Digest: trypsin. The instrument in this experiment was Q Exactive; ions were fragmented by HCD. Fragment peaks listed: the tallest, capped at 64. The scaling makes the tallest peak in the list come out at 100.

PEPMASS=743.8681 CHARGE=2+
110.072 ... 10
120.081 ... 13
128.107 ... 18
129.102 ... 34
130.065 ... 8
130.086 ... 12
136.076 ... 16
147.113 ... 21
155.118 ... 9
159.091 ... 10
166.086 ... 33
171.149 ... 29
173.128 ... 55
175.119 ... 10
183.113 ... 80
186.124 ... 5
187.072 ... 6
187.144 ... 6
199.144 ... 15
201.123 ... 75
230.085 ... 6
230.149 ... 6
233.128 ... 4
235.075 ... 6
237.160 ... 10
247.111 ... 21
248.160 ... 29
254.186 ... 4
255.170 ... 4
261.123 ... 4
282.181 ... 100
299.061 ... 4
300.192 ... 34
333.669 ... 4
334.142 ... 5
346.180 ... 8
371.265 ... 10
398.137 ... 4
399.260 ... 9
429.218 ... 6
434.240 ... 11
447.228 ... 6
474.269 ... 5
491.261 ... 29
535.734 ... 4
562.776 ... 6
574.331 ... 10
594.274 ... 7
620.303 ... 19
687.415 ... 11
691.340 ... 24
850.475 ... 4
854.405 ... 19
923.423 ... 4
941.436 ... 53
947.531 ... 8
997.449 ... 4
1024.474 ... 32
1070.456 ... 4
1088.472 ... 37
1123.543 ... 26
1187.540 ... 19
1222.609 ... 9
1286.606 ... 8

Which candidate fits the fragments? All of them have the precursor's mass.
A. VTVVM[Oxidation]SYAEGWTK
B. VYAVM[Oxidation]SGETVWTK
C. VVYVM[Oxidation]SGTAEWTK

VTVVM[Oxidation]SYAEGWTK, choice A. b and y ions matched: 15 for A, 3 for B and 4 for C.

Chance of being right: 0.99
Peak identities: 129.102 is y1-H2O | 130.086 is y1-NH3 | 136.076 is Imm-Y | 147.113 is y1 | 159.091 is Imm-W | 171.149 is int. VV-CO | 173.128 is a2 | 183.113 is b2-H2O | 199.144 is int. VV | 201.123 is b2 | 230.149 is y2-H2O | 235.075 is int. M[Oxidation]S | 247.111 is int. VM[Oxidation] | 248.160 is y2 | 282.181 is b3-H2O | 300.192 is b3 | 334.142 is int. VM[Oxidation]S | 346.180 is int. VVM[Oxidation] | 371.265 is a4 | 398.137 is int. M[Oxidation]SY | 399.260 is b4 | 434.240 is y3 | 447.228 is int. TVVM[Oxidation] | 491.261 is y4 | 535.734 is y9-H2O(2+) | 594.274 is y10(2+) | 620.303 is y5 | 691.340 is y6 | 854.405 is y7 | 923.423 is y8-H2O | 941.436 is y8 | 1024.474 is y9-CH4SO | 1070.456 is y9-H2O | 1088.472 is y9 | 1123.543 is y10-CH4SO | 1187.540 is y10 | 1222.609 is y11-CH4SO | 1286.606 is y11
Probable co-eluting peptide: ADEGKFYETENPYLQTAVR/3 at m/z 744.36, with 175.119 is y1 | 187.072 is b2 | 574.331 is y5 | 687.415 is y6 | 850.475 is y7 | 947.531 is y8